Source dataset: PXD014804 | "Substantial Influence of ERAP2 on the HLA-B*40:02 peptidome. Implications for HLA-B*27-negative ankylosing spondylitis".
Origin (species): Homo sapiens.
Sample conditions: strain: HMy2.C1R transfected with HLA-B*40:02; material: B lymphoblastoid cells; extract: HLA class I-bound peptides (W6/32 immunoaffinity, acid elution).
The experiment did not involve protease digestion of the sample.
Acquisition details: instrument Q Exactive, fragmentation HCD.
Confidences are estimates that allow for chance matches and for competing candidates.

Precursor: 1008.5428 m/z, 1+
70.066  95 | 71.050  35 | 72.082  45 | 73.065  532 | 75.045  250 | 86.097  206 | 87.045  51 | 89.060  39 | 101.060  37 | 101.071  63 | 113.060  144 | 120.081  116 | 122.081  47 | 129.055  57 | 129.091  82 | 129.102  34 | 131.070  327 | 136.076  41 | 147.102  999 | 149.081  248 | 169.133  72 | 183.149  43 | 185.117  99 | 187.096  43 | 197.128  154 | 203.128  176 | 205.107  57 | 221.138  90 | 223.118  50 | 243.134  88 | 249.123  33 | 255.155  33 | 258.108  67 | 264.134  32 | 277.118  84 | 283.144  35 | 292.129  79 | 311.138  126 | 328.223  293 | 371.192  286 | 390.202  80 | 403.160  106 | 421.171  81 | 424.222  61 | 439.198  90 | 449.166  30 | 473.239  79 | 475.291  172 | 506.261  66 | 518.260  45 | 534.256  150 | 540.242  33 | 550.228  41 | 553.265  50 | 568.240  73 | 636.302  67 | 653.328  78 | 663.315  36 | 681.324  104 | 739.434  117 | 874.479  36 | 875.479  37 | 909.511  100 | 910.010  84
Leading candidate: IEQYFPVL
Assignment confidence: 0.99
Error: +2.7 ppm | From protein: UAP56-interacting factor (FYTTD1, Q96QD9) | Location: 130-137 | Species: Homo sapiens | Neutral mass: 1007.536 Da | Order not shown by the fragments: I1-E2, P6-L8
Peak labels:
- 328.22: y3
- 371.19: b3
- 86.10: Imm-L/I
- 475.29: y4
- 534.26: b4
- 120.08: Imm-F
- 403.16: int. EQY-18
- 681.32: b5
- 70.07: Imm-P
- 439.20: int. QYF
- 243.13: b2
- 421.17: int. EQY
- 653.33: a5
- 568.24: int. EQYF
- 506.26: a4
- 101.07: Imm-Q
- 72.08: Imm-V
- 136.08: Imm-Y
- 663.32: b5-18